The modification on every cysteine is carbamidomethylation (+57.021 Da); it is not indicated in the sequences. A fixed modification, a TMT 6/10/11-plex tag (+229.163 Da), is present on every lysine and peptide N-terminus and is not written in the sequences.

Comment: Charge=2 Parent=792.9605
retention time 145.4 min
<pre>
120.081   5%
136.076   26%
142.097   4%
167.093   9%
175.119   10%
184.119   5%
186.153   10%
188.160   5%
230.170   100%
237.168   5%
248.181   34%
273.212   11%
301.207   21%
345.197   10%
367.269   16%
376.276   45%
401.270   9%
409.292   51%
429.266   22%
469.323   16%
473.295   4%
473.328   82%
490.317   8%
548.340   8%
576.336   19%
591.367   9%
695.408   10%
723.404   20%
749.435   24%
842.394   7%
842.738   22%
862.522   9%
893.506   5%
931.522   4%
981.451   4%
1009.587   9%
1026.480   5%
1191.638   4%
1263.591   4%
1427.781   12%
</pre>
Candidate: AQFFLGTTNK
Match probability: 99%
Could also be: none found
Chemical formula: C68[13C]8H119N15[15N]2O19; Theoretical neutral mass: 1583.9077 Da; Backbone bonds with an ion: 9 of 9; From protein: Armadillo repeat-containing protein 1 (ARMC1, Q9NVT9); Taxon: Homo sapiens
Interpreted peaks: 230.170: tag ion, 376.276: y1, 749.435: y5, 429.266: b2, 301.207: b1, 723.404: b4, 576.336: b3, 273.212: a1, 695.408: a4, 1009.587: y7, 862.522: y6, 401.270: a2, 591.367: y3, 548.340: a3, 490.317: y2, 120.081: imm(F), 893.506: b6, 473.295: y2-NH3, 1191.638: b9-H2O

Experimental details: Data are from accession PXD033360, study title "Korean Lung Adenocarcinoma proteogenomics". The sample was obtained from Homo sapiens. Sample conditions: material: lung tissue; clinical group: never-smoker lung adenocarcinoma without EGFR or ALK alteration; extract: tryptic peptides, high-pH reversed-phase fraction, global proteome; fraction: 5. Digestion protease: trypsin. These are HCD spectra acquired on Q Exactive.